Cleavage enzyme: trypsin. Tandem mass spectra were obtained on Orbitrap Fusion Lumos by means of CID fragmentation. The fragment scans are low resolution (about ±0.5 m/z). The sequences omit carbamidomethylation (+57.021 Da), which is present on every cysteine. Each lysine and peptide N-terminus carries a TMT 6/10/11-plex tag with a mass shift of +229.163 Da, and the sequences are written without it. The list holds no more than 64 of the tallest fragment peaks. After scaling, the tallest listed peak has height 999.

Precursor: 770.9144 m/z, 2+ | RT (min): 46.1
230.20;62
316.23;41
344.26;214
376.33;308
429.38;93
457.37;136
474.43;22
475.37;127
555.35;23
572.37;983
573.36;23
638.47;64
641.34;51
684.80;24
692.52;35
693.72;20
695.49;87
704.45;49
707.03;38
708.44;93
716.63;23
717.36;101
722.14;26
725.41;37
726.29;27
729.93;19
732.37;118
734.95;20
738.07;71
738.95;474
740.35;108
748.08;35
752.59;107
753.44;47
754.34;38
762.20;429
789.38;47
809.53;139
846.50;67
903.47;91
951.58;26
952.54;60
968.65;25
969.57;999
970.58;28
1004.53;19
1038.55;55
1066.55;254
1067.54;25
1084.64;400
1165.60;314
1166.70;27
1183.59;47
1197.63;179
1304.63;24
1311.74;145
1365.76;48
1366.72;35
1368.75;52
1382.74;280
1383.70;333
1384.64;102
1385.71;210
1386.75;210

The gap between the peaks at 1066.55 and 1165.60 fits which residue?
It works out to 99.05, which fits valine (V) (residue mass 99.07).

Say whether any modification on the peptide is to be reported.
Negative.

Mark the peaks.
376.33 (y1), 475.37 (y2), 638.47 (y3), 695.49 (y4), 752.59 (y5), 809.53 (y6), 969.57 (y7), 1084.64 (y8), 1197.63 (y9), 344.26 (b1), 457.37 (b2), 572.37 (b3), 732.37 (b4), 789.38 (b5), 846.50 (b6), 903.47 (b7), 1066.55 (b8), 1165.60 (b9), 951.58 (y7-H2O), 952.54 (y7-NH3), 555.35 (b3-NH3), 316.23 (a1), 429.38 (a2), 704.45 (a4), 1038.55 (a8), 762.20 (precursor-H2O^2+), 573.36 (b3 isotope), 753.44 (y5 isotope), 970.58 (y7 isotope), 1166.70 (b9 isotope)

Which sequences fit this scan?
NIDCGGGYVK 0.99